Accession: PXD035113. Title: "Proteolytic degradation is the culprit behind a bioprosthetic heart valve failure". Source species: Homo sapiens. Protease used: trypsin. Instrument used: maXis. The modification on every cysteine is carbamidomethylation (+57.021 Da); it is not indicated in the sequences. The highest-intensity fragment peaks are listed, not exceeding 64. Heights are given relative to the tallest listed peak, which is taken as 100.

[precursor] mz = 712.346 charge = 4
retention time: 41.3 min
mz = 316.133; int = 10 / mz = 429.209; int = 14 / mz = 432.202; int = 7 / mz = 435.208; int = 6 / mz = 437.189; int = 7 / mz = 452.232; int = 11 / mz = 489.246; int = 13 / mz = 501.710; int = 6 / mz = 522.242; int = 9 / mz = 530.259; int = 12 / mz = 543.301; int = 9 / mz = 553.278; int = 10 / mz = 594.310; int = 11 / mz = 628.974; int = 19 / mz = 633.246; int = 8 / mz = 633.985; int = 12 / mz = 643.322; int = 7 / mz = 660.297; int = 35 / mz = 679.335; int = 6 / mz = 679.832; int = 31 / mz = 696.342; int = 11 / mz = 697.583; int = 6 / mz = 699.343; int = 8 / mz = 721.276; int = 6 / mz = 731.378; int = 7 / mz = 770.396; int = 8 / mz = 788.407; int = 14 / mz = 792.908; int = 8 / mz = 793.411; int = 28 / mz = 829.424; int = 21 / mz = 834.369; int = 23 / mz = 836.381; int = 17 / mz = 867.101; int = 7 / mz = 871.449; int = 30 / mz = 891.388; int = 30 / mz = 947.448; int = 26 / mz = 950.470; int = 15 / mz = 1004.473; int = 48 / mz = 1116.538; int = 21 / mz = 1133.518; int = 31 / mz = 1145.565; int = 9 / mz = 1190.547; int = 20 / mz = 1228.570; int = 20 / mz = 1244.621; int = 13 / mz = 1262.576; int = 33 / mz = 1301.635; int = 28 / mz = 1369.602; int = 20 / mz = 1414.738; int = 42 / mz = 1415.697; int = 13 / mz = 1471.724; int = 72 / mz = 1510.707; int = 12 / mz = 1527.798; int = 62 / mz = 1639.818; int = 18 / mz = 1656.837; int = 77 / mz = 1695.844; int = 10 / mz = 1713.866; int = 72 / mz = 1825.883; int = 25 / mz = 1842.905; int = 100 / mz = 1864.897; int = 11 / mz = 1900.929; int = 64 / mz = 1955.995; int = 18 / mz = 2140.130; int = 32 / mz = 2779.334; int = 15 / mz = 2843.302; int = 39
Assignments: none made
Likeliest peptide: unidentified
Measured neutral mass: 2845.355 Da